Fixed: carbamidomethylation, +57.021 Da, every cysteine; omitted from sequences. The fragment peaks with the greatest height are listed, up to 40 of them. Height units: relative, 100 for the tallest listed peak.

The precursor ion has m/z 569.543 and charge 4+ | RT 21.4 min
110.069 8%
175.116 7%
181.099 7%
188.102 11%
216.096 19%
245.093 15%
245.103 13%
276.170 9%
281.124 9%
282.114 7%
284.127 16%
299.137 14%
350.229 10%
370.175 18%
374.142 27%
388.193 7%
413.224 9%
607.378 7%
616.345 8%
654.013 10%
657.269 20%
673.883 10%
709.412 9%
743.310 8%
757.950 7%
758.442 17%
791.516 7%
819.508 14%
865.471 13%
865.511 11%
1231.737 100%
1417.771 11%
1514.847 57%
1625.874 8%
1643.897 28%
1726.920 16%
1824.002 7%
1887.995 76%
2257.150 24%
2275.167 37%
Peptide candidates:
#1 NTTAPM(+15.99)EPADPLRPLLEHTR [99%]
Modified residues: oxidation on M6; Formula: C97H159N29O32S; Monoisotopic mass: 2274.1427 Da; Matched intensity: 70%; Bonds covered: 10 of 19; Precursor neutral mass: 2274.143 Da
Assignments: 110.07 H immonium; 175.12 y(1); 188.10 a(2); 216.10 b(2); 276.17 y(2); 284.13 internal PAD; 299.14 b(3)-H2O; 370.18 b(4)-H2O; 374.14 internal PM(+15.99)E; 413.22 y(3); 673.88 y(11)^2; 709.41 y(12)^2; 743.31 b(7)-H2O; 1231.74 y(10); 1417.77 y(12); 1514.85 y(13); 1625.87 y(14)-H2O; 1643.90 y(14); 1726.92 y(15)-CH4SO; 1888.00 y(16); 2275.17 prec

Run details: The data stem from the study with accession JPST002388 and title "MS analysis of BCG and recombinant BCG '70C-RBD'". The sample: organism: Mycobacterium bovis BCG; medium: Sauton medium; extract: SDS-PAGE gel band, in-gel trypsin digest. Proteins were subjected to digestion with trypsin. The mass spectrometer was TripleTOF 5600.